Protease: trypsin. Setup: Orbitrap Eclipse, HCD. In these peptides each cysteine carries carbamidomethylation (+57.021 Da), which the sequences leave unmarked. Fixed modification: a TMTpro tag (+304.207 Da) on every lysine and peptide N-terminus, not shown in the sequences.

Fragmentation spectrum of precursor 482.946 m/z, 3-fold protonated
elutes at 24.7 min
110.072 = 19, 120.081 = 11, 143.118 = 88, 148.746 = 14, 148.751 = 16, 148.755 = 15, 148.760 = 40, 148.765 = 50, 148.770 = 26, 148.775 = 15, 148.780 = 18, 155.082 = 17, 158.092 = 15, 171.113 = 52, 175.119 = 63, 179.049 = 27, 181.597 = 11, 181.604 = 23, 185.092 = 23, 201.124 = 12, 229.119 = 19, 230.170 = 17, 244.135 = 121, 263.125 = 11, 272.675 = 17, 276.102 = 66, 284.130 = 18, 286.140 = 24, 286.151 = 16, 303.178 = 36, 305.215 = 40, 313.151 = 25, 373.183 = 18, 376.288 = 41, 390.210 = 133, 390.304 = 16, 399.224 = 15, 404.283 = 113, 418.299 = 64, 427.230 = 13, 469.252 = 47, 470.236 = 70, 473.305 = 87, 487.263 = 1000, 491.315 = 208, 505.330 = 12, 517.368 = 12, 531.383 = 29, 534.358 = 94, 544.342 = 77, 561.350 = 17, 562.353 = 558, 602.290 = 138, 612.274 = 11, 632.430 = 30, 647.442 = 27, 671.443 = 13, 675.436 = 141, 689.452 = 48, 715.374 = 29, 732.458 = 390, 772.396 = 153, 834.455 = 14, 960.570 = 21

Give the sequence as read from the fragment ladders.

The uncharged mass of the precursor at m/z 482.946 (3+) is 1445.816 Da.

The y ladder begins at 19.018 (water plus a proton) and is read from the C-terminus:
y1 175.119: +156.101 = R
y? 303.178: +128.059 = a mass that would fit Q, or A + G
y? 390.210: +87.032 = S
y? 487.263: +97.053 = P
y? 602.290: +115.027 = D
y? 715.374: +113.084 = L/I
y? 772.396: +57.022 = G
Between the last y ion and the whole peptide (MH+): 674.43 = an unresolved gap

b ions read from the N-terminal end; the starting point is a proton (1.007):
b1 404.283: +403.276 = V with the terminal +304.21
b2 491.315: +87.032 = S
b3 562.353: +71.038 = A
b4 675.436: +113.083 = L/I
b5 732.458: +57.022 = G
b7 960.570: +228.112 = a mass that would fit D + L/I, or E + V, or M + P

Reading, N- to C-terminus: VSALGLDPS<128.059>R (unresolved stretches are given as masses). Mass does not tell L from I, so L stands for either.

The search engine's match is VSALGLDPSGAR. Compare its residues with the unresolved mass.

- GA: calculated 128.059, observed 128.059
Calculated mass 1445.816 Da; observed 1445.816 Da.

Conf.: 99%
Peaks accounted for:
- 175.119: y1
- 303.178: y3
- 390.210: y4
- 487.263: y5
- 244.135: y5²⁺
- 602.290: y6
- 715.374: y7
- 772.396: y8
- 404.283: b1
- 491.315: b2
- 562.353: b3
- 675.436: b4
- 732.458: b5
- 960.570: b7
- 158.092: y1-NH3
- 286.151: y3-NH3
- 373.183: y4-NH3
- 469.252: y5-H2O
- 470.236: y5-NH3
- 473.305: b2-H2O
- 544.342: b3-H2O
- 376.288: a1
- 534.358: a3
- 647.442: a4
- 143.118: int LG-CO
- 171.113: int LG
- 185.092: int PS
- 201.124: int LD-CO
- 229.119: int LD
- 286.140: int GLD
- 313.151: int PSGA
- 399.224: int LGLD
- 305.215: cleaved tag